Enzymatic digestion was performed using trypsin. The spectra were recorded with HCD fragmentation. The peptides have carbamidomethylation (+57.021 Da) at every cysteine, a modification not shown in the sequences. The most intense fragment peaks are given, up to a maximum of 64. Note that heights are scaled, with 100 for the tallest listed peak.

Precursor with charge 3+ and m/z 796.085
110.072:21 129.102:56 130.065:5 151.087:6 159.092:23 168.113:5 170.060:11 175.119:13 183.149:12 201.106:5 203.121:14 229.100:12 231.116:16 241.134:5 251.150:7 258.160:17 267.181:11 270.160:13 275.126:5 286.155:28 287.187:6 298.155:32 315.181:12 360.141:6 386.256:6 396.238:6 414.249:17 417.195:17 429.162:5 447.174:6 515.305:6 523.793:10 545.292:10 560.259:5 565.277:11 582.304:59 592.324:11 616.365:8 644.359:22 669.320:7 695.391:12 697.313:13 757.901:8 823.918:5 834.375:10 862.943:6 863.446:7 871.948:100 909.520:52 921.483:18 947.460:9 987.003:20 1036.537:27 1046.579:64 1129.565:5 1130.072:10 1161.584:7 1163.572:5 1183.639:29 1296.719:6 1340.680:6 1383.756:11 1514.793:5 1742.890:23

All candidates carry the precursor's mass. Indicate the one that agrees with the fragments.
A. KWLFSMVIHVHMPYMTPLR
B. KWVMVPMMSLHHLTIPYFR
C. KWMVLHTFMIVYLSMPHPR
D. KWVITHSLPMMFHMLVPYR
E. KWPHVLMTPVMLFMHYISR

B.

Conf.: confident, 99%
Ions assigned: Imm-H = 110.072 | Imm-W = 159.092 | y1 = 175.119 | int. PM-CO = 201.106 | int. VM-CO = 203.121 | int. PM = 229.100 | int. VM = 231.116 | int. LH = 251.150 | int. WV-CO = 258.160 | int. HH = 275.126 | int. WV = 286.155 | a2 = 287.187 | b2-NH3 = 298.155 | b2 = 315.181 | int. PMM = 360.141 | a3 = 386.256 | b3-H2O = 396.238 | b3 = 414.249 | int. WVM = 417.195 | int. PMMS = 447.174 | y8 2+ = 523.793 | b4 = 545.292 | int. PMMSL = 560.259 | y4-NH3 = 565.277 | y4 = 582.304 | y9 2+ = 592.324 | a5 = 616.365 | b5 = 644.359 | y5 = 695.391 | int. PMMSLH = 697.313 | y12 2+ = 757.901 | y14-H2O 2+ = 862.943 | y14-H2O 2+ 13C = 863.446 | y14 2+ = 871.948 | y7 = 909.520 | y15 2+ = 921.483 | y16 2+ = 987.003 | y17 2+ = 1036.537 | y8 = 1046.579 | y9 = 1183.639 | y10 = 1296.719 | b11 = 1340.680 | y11 = 1383.756 | y12 = 1514.793 | y14 = 1742.890